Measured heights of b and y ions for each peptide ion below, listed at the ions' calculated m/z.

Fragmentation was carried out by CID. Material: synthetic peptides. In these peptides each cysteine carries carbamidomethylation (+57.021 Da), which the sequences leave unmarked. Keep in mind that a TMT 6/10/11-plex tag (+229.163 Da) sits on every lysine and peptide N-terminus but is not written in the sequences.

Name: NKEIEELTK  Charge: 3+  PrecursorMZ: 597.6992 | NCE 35
344.213 4 b1
351.239 5 b2++
360.229 1 y4++
376.276 17 y1
415.760 87 b3++
472.302 38 b4++
477.323 49 y2
536.824 100 b5++
545.813 5 y7++
590.407 28 y3
601.345 20 b6++
657.887 53 b7++
701.471 6 b2
708.411 18 b8++
719.450 34 y4
724.442 11 y8++
830.514 6 b3
848.493 27 y5
943.598 3 b4
961.577 14 y6
1072.640 2 b5
1090.619 4 y7
1314.767 1 b7

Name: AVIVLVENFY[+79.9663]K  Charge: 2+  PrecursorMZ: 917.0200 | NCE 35
301.207 21 b1
376.276 36 y1
400.276 52 b2
505.233 2 y5++
513.360 70 b3
611.310 7 y7++
612.428 89 b4
619.305 27 y2
660.844 3 y8++
717.386 6 y9++
725.512 100 b5
766.374 36 y3
824.581 77 b6
880.417 75 y4
953.623 45 b7
1009.459 26 y5
1067.666 15 b8
1108.528 65 y6
1214.735 16 b9
1221.612 68 y7
1320.680 45 y8
1433.764 31 y9
1457.764 10 b10
1532.833 12 y10

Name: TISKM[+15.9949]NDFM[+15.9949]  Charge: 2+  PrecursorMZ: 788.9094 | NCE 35
313.122 3 y2
331.218 4 b1
444.302 8 b2
518.317 2 b5++
531.334 3 b3
575.339 5 b6++
623.804 5 y8++
632.852 100 b7++
689.227 2 y5
706.386 37 b8++
888.592 3 b4
1035.627 1 b5
1046.485 2 y6
1133.517 5 y7
1246.601 4 y8
1264.697 1 b7

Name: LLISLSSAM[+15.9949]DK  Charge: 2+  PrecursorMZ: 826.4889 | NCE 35
343.254 37 b1
376.276 100 y1
442.223 1 y6++
456.338 69 b2
491.303 12 y2
569.422 78 b3
638.338 16 y3
655.365 4 y10++
656.454 41 b4
709.375 13 y4
769.539 39 b5
796.407 35 y5
856.570 31 b6
883.439 41 y6
943.603 12 b7
996.523 29 y7
1014.640 13 b8
1083.555 60 y8
1161.675 9 b9
1196.639 27 y9
1276.702 54 b10
1309.724 24 y10

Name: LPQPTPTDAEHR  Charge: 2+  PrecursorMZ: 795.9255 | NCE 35
312.178 15 y2
343.254 36 b1
413.196 2 y7++
440.307 1 b2
441.220 1 y3
512.258 34 y4
568.366 15 b3
624.802 7 y11++
627.284 2 y5
708.870 3 b11++
766.466 16 b5
825.385 9 y7
926.433 1 y8
1023.485 37 y9
1079.593 32 b8
1150.631 1 b9
1151.544 1 y10
1248.597 100 y11
1279.673 16 b10
1416.732 7 b11

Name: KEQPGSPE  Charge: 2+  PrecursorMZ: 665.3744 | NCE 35
245.113 18 y2
332.145 3 y3
471.295 4 b4++
486.219 22 y5
499.805 16 b5++
543.321 100 b6++
587.428 12 b1
591.848 7 b7++
614.278 7 y6
716.471 16 b2
743.321 1 y7
844.529 39 b3
998.604 5 b5
1085.635 23 b6

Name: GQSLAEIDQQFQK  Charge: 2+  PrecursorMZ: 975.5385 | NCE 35
287.192 2 b1
376.276 15 y1
415.250 10 b2
502.282 17 b3
504.334 12 y2
615.366 23 b4
651.403 22 y3
686.403 25 b5
779.461 11 y4
815.446 52 b6
907.520 79 y5
928.530 27 b7
1022.547 34 y6
1043.557 100 b8
1135.631 29 y7
1171.616 12 b9
1264.673 22 y8
1299.674 16 b10
1335.711 27 y9
1446.743 11 b11
1448.795 9 y10
1535.827 11 y11
1574.801 14 b12
1663.885 2 y12

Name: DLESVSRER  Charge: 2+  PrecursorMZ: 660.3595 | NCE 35
304.162 7 y2
345.197 54 b1
367.201 7 y6++
458.281 10 b2
488.265 100 y8++
508.782 20 b7++
547.295 5 y4
573.304 66 b8++
587.324 51 b3
674.356 10 b4
733.395 27 y6
773.424 15 b5
860.456 7 b6
862.438 5 y7
975.522 39 y8
1016.557 10 b7
1145.600 51 b8

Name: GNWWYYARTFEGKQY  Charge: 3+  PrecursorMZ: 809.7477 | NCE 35
287.192 5 b1
401.235 13 b2
587.314 21 b3
629.343 5 y8++
663.833 26 b8++
664.862 13 y9++
667.398 8 y3
714.357 8 b9++
724.419 87 y4
746.393 23 y10++
773.393 38 b4
787.891 23 b10++
827.925 18 y11++
852.412 100 b11++
853.462 33 y5
880.923 5 b12++
920.965 21 y12++
936.457 44 b5
1000.530 21 y6
1014.004 26 y13++
1059.552 5 b13++
1071.026 21 y14++
1099.520 79 b6
1101.578 33 y7
1170.557 13 b7
1328.716 3 y9
1703.817 3 b11